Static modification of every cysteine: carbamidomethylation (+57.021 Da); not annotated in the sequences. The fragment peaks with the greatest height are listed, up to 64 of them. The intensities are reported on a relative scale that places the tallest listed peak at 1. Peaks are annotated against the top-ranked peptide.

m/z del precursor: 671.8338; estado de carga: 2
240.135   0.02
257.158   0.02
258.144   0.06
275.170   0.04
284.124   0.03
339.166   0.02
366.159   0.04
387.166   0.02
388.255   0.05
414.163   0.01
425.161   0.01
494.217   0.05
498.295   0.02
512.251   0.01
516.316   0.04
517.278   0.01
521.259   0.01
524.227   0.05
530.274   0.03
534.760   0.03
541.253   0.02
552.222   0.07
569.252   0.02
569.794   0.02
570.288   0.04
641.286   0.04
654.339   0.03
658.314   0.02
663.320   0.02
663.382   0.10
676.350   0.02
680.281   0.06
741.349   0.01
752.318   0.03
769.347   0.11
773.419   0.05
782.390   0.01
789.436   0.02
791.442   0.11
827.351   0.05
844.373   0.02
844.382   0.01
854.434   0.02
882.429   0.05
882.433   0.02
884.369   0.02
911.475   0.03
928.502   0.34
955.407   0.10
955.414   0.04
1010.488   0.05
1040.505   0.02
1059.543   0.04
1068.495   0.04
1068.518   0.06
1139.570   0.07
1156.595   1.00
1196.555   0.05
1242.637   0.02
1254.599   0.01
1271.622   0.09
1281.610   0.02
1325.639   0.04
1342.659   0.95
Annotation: 275.170 is y2+ +QK | 388.255 is y3+ +I | 516.316 is y4+ +Q | 663.382 is y5+ +F | 791.442 is y6+ +Q | 928.502 is y7+ +H | 1059.543 is y8+ +M | 530.274 is y8++ | 1156.595 is y9+ +P | 1271.622 is y10+ +D | 284.124 is b3+ +ADP | 552.222 is b5+ +MH | 680.281 is b6+ +Q | 827.351 is b7+ +F | 955.407 is b8+ +Q | 1068.495 is b9+ +I | 1196.555 is b10+ +Q | 258.144 is y2-NH3+ | 911.475 is y7-NH3+ | 1139.570 is y9-NH3+ | 570.288 is y9-NH3++ | 1254.599 is y10-NH3+ | 524.227 is a5+ | 1040.505 is a9+ | 663.320 is p-NH3++ | 1342.659 is p+ | 366.159 is internal PMH | 494.217 is internal PMHQ | 517.278 is internal QFQI | 541.253 is internal HQFQ | 641.286 is internal PMHQF | 769.347 is internal PMHQFQ
Candidate: ADPMHQFQIQK (firm, 99%)
Elemental formula: C59H91N17O17S
Precursor error: +2.3 ppm
Bond coverage: 10 of 10
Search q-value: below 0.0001
Protein match: ATP synthase subunit a (atpB, A0A0H3C557)
Position in protein: 2-12
Species: Caulobacter vibrioides

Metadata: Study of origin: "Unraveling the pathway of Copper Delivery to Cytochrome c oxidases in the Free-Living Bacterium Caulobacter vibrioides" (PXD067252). The biological source of the sample is Caulobacter vibrioides NA1000. Digested with trypsin. Acquisition instrument: timsTOF Pro.